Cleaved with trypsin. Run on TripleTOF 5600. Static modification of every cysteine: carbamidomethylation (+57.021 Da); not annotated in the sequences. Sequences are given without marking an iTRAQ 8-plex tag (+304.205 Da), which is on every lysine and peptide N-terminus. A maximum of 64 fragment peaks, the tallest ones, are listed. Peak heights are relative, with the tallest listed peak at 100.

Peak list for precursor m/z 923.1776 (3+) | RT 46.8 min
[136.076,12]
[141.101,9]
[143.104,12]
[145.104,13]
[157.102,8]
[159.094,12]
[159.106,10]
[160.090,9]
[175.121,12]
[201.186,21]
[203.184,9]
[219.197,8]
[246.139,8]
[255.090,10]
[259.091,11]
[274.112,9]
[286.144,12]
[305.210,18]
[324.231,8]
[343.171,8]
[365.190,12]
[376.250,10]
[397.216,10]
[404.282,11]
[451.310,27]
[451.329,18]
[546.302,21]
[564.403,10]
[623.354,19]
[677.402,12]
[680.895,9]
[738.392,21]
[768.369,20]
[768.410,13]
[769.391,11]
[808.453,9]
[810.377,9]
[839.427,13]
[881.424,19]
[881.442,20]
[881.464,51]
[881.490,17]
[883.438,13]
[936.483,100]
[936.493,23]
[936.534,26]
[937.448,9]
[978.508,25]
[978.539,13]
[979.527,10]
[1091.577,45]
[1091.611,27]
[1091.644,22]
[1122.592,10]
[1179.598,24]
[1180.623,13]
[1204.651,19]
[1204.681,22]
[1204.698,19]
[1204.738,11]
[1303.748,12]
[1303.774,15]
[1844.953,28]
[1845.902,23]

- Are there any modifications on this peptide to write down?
  No modifications to list.

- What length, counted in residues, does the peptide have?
  It contains 21 residues.

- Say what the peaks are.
  136.076 Imm-Y, 159.094 Imm-W, 305.210 whole tag, 376.250 b1, 451.310 y1, 738.392 y4, 768.369 b5, 839.427 y5, 881.464 b6, 936.493 y6, 978.508 b7, 1091.611 b8, 1122.592 y7, 1179.598 y8, 1204.681 b9, 1303.748 b10

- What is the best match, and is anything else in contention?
  AGYGDLPIIVGEVGWPTDGDK
P(correct): 0.99

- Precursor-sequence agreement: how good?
  Computed m/z 923.1636, giving +15.2 ppm error.

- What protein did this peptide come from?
  glucan endo-1,3-beta-D-glucosidase (Ahy_A06g029281, A0A445CSY3), residues 262 to 282 (shared; other genes: 2).

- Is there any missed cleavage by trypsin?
  No site was missed.

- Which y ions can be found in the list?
  y1, y4, y5, y6, y7 and y8.